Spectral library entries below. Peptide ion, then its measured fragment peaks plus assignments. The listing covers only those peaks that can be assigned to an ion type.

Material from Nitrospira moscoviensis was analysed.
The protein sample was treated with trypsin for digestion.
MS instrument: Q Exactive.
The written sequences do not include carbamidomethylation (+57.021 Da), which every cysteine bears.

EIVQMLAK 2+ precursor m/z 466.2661
<pre>
72.081  100.0% = immonium V
84.045  15.3% = immonium E-H2O
84.081  26.0% = immonium K-NH3
86.097  57.7% = immonium L/I
101.071  14.3% = immonium Q
104.053  5.1% = immonium M
129.102  31.0% = y1-H2O
130.086  16.0% = y1-NH3
147.112  28.2% = y1
215.138  30.1% = a2
218.149  20.3% = y2
228.133  17.8% = internal-VQ
245.131  5.1% = internal-ML
324.187  5.7% = b3-H2O
331.230  9.7% = y3
359.171  11.2% = internal-VQM
462.272  12.2% = y4
573.301  12.8% = y5-NH3
590.330  7.9% = y5
689.398  10.6% = y6
</pre>
How sure: very strong

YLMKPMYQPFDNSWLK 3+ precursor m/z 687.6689
<pre>
147.112  22.2% = y1
159.090  20.1% = immonium W
249.159  100.0% = a2
260.195  12.3% = y2
277.152  30.3% = b2
360.157  12.2% = internal-PFD
392.161  20.6% = internal-PMY
446.275  7.5% = y3
503.751  8.4% = y8++
520.224  16.9% = internal-PMYQ
533.309  8.0% = y4
561.227  7.4% = internal-PFDNS
647.342  18.5% = y5
747.310  8.7% = internal-PFDNSW
762.379  25.3% = y6
764.381  12.4% = b6
909.444  19.7% = y7
927.441  9.7% = b7
1006.493  57.1% = y8
1117.539  8.0% = y9-NH3
</pre>
How sure: very strong